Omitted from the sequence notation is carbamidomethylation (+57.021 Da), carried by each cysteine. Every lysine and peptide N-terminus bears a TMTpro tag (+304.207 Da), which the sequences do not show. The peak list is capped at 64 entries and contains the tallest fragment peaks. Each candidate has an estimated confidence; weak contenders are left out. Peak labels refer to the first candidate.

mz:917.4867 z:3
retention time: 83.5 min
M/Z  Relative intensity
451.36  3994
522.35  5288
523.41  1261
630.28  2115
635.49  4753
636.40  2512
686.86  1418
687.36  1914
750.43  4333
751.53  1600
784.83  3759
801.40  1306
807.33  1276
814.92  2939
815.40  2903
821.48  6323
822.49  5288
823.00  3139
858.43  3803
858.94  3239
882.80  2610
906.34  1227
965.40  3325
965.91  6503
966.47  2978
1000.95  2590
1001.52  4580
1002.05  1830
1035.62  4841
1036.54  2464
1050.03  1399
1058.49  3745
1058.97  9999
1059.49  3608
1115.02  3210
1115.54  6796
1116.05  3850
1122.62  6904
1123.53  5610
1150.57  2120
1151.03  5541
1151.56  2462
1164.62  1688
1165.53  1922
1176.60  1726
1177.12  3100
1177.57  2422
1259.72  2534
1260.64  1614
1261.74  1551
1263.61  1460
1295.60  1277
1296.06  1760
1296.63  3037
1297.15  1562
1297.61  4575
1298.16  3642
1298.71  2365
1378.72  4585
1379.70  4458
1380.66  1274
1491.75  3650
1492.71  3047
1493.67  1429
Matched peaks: 451.36 [y1+]; 522.35 [y2+]; 635.49 [y3+]; 750.43 [y4+]; 821.48 [y5+]; 1035.62 [y7+]; 1122.62 [y8+]; 1259.72 [y9+]; 630.28 [y9++]; 687.36 [y10++]; 1116.05 [y17++]; 807.33 [b4+]; 1164.62 [b7+]; 1263.61 [b8+]; 1378.72 [b9+]; 1491.75 [b10+]; 814.92 [b11++]; 965.91 [b14++]; 1000.95 [b15++]; 1058.97 [b16++]; 1115.54 [b17++]; 1151.03 [b18++]; 858.43 [y13++ or b12++]; 523.41 [y2+ isotope]; 636.40 [y3+ isotope]; 751.53 [y4+ isotope]; 1036.54 [y7+ isotope]; 1123.53 [y8+ isotope]; 1260.64 [y9+ isotope]; 1379.70 [b9+ isotope]; 1492.71 [b10+ isotope]
Shortlist:
#1 NTWTVEEVDLHSDVADLAK (99%)
Elemental formula: C109[13C]14H194N26[15N]4O40
Mass error: -1.3 ppm
Cleavages seen: 13 of 18
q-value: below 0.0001
Neutral mass: 2749.438 Da

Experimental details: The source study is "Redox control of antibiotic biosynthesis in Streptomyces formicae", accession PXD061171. Source organism: Streptomyces formicae. The protein sample was treated with trypsin for digestion. Instrument: Orbitrap Eclipse; fragmentation: CID. Fragments were measured at unit resolution, so match them within 0.5 m/z.